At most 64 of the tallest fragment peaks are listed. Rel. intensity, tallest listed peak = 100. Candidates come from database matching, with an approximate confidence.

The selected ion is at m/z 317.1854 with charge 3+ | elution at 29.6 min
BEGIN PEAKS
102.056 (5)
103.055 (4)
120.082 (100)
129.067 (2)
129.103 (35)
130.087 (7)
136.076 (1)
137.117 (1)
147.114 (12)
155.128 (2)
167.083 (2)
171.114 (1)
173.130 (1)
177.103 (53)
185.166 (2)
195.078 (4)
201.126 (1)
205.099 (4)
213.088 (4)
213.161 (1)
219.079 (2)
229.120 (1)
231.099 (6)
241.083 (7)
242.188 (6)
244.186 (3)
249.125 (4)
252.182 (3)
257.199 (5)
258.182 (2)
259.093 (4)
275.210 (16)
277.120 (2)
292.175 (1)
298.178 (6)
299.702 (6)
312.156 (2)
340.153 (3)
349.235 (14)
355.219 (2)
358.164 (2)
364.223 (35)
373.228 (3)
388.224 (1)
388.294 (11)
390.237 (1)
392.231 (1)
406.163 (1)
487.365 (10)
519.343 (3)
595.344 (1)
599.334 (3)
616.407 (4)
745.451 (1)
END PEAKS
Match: GFEEVIKK
Probability correct: 0.99
Molecular formula: C44H72N10O13
Calculated monoisotopic mass: 948.5280 Da
Precursor mass error: +6.7 ppm
Backbone bonds with an ion: 7 of 7
Species: Homo sapiens
Residues whose order the peaks leave open: none
Peak labels:
BEGIN PEAKS
102.056 (5) imm. E
103.055 (4) none
120.082 (100) imm. F
129.067 (2) none
129.103 (35) y1-H2O
130.087 (7) y1-NH3
136.076 (1) none
137.117 (1) none
147.114 (12) y1
155.128 (2) none
167.083 (2) none
171.114 (1) none
173.130 (1) none
177.103 (53) a2
185.166 (2) internal-VI-CO
195.078 (4) none
201.126 (1) internal-EV-CO
205.099 (4) b2
213.088 (4) none
213.161 (1) internal-VI
219.079 (2) none
229.120 (1) internal-EV
231.099 (6) internal-EE-CO
241.083 (7) internal-EE-H2O
242.188 (6) internal-IK
244.186 (3) y4++
249.125 (4) internal-FE-CO
252.182 (3) none
257.199 (5) y2-H2O
258.182 (2) y2-NH3
259.093 (4) internal-EE
275.210 (16) y2
277.120 (2) internal-FE
292.175 (1) none
298.178 (6) y7+++
299.702 (6) y5-H2O++
312.156 (2) none
340.153 (3) internal-EEV-H2O
349.235 (14) none
355.219 (2) none
358.164 (2) internal-EEV
364.223 (35) y6-H2O++
373.228 (3) y6++
388.224 (1) none
388.294 (11) y3
390.237 (1) none
392.231 (1) none
406.163 (1) internal-FEE
487.365 (10) y4
519.343 (3) none
595.344 (1) none
599.334 (3) none
616.407 (4) y5
745.451 (1) y6
END PEAKS

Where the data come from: Organism of origin: Homo sapiens. Conditions of this sample: extract: whole proteome; method: triplex SILAC (light/medium/heavy), basic reversed-phase fractionation, Q Exactive; silac mix: light DMSO, medium lenalidomide 1 uM, heavy lenalidomide 10 uM; fraction: 21. The protein sample was treated with trypsin for digestion. Ion dissociation was performed by HCD.